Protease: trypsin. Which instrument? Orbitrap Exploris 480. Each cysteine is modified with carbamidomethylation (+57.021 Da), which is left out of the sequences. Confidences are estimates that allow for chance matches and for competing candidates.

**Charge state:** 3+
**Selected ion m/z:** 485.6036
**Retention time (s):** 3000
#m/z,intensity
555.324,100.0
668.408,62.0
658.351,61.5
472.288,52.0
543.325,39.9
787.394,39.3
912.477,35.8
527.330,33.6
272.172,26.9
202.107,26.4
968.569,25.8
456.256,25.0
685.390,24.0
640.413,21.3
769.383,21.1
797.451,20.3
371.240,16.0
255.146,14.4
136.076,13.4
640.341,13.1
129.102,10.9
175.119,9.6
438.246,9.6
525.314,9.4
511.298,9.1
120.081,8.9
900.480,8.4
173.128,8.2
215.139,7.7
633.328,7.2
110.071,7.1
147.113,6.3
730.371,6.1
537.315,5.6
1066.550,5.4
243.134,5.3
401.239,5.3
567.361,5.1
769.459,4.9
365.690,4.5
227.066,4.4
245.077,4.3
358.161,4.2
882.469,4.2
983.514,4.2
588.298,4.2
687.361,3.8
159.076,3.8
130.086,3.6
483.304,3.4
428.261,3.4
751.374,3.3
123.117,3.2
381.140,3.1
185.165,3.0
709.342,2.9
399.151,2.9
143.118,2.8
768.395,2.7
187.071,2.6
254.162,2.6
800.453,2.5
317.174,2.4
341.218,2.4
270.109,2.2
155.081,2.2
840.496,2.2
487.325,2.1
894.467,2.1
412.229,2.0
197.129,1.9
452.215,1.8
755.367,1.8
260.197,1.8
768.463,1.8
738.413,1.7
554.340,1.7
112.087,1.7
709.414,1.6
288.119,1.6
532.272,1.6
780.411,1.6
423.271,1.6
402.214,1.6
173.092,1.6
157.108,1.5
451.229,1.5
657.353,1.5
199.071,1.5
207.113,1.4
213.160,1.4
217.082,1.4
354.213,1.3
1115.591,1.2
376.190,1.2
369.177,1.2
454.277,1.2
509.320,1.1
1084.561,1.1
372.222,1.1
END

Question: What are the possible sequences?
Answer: {"RPTTVLEDATVPR": "99%"}

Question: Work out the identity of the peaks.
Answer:
175.12,y1
272.17,y2
371.24,y3
472.29,y4
543.33,y5
658.35,y6
787.39,y7
900.48,y8
254.16,b2
456.26,b4
555.32,b5
668.41,b6
797.45,b7
912.48,b8
983.51,b9
1084.56,b10
157.11,y1-H2O
255.15,y2-NH3
354.21,y3-NH3
454.28,y4-H2O
525.31,y5-H2O
640.34,y6-H2O
769.38,y7-H2O
882.47,y8-H2O
438.25,b4-H2O
537.32,b5-H2O
894.47,b8-H2O
1066.55,b10-H2O
428.26,a4
527.33,a5
640.41,a6
769.46,a7
155.08,int. AT-H2O
159.08,int. DA-CO
173.09,int. AT
185.17,int. VL-CO
187.07,int. DA
197.13,int. VP
213.16,int. VL
215.14,int. LE-CO
217.08,int. ED-CO
227.07,int. ED-H2O
243.13,int. LE
245.08,int. ED
270.11,int. DAT-H2O
288.12,int. DAT
358.16,int. LED
112.09,imm(R-NH3)

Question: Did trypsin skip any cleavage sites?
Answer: Missed sites: 0.

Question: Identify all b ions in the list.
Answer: b2, b4, b5, b6, b7, b8, b9 and b10.

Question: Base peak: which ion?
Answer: The signal at m/z 555.324 is annotated b5: the first 5 residues (RPTTV), charge 1+.